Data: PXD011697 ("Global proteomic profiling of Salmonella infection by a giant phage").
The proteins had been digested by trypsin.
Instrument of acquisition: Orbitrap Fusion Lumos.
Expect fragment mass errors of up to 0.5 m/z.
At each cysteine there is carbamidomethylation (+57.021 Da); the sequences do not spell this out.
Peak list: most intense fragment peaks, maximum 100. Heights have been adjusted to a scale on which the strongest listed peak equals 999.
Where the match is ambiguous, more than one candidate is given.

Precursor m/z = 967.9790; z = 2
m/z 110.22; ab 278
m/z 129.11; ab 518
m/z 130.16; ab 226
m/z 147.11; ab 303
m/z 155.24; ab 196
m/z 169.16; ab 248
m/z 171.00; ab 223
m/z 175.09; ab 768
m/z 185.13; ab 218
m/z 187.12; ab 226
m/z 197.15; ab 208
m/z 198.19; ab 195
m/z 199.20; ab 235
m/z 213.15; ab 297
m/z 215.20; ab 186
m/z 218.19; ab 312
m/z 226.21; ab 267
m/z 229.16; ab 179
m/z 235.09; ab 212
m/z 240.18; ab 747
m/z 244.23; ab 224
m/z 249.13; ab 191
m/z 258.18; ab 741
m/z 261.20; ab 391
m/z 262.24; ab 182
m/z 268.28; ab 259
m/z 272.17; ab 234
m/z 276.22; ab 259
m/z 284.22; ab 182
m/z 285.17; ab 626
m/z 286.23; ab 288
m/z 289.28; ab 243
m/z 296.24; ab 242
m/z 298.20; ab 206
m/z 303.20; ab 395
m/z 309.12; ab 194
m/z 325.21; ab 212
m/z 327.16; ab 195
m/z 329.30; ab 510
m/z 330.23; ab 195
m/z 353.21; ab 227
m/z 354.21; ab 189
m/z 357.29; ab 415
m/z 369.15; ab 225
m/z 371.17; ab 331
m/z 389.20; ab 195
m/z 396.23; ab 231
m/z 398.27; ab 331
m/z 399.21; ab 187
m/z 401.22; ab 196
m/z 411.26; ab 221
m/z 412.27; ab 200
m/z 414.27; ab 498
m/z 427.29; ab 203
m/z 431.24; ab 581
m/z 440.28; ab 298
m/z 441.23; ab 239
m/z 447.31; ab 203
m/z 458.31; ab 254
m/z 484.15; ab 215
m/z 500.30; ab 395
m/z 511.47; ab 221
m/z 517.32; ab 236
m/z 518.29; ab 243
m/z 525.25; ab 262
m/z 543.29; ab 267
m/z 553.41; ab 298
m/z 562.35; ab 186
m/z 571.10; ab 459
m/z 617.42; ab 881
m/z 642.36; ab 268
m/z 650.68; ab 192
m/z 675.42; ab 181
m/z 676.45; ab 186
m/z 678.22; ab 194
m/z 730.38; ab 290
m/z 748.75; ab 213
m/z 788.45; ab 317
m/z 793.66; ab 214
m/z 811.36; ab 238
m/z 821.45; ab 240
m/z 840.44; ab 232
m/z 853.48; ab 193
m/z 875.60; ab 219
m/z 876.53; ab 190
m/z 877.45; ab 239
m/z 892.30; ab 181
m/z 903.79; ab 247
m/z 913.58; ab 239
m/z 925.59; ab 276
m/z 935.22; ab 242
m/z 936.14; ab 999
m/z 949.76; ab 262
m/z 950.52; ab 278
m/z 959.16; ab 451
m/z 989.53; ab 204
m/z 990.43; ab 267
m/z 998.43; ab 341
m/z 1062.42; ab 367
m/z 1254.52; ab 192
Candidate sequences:
- VSAVLM[+15.9949]QQGQM[+15.9949]IWQQR (99%)
Chemical formula: C82H135N25O25S2
Calculated mass: 1933.9502 Da
Mass error: -3.5 ppm
Intensity explained: 24%
Observed mass: 1933.943 Da
Order taken from the database: V1-S2, L5-Q8, G9-Q10, I12-W13
Annotated peaks: y4 or b6 (617.42); y1 (175.09); b3-H2O (240.18); b3 (258.18); y2-H2O (285.17); y3 (431.24); precursor-H2O 2+ (959.16); b4 (357.29); y2 (303.20); y8 (1062.42); y5 (730.38); b2-H2O (169.16); y6 (877.45); b2 (187.12)